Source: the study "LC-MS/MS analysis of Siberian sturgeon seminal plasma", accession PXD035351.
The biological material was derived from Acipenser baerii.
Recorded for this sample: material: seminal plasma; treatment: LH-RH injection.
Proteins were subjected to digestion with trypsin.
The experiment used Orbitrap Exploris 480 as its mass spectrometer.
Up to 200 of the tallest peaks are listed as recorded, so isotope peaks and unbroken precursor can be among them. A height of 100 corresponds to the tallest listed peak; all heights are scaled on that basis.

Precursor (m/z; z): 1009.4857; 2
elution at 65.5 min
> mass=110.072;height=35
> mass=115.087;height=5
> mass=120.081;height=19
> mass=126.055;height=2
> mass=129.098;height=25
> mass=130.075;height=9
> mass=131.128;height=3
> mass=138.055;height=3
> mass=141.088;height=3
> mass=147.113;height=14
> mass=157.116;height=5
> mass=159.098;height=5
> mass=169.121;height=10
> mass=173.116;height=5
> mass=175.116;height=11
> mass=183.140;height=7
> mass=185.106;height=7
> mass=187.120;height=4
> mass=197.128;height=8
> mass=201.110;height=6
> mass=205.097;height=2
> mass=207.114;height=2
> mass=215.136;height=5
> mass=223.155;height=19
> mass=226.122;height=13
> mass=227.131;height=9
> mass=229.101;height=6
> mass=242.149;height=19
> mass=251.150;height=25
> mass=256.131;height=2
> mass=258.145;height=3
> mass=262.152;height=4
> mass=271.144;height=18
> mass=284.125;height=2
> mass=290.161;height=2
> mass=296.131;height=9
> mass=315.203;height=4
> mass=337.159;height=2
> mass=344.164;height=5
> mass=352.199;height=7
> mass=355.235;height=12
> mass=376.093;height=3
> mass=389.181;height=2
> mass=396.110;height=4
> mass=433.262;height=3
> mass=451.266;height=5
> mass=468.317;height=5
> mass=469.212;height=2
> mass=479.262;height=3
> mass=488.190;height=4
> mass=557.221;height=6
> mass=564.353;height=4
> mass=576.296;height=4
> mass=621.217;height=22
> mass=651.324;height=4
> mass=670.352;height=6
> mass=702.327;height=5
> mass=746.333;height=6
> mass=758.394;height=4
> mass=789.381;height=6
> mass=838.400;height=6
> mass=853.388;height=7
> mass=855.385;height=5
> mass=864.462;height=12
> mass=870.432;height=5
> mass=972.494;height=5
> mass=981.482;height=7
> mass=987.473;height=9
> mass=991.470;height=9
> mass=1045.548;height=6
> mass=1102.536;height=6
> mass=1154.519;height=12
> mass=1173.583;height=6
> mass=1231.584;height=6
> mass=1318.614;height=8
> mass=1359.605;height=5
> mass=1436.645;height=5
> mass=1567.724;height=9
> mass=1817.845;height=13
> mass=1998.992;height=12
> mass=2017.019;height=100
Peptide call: HLTVLDANPNEYELLC(mmts)K (high, 90%)
Error: -4.0 ppm
Intensity explained: 22%
Bonds covered: 7 of 16
Order taken from the database: H1-L2, D6-N8, P9-Y12, E13-C16
What each peak is: imm. H at 110.072; y1 at 147.113; a2 at 223.155; b2 at 251.150; b3 at 352.199; b4-H2O at 433.262; b4 at 451.266; b5 at 564.353; y5 at 651.324; int. PNEYEL at 746.333; b8 at 864.462; y9 at 1154.519; y12-H2O at 1436.645; y13 at 1567.724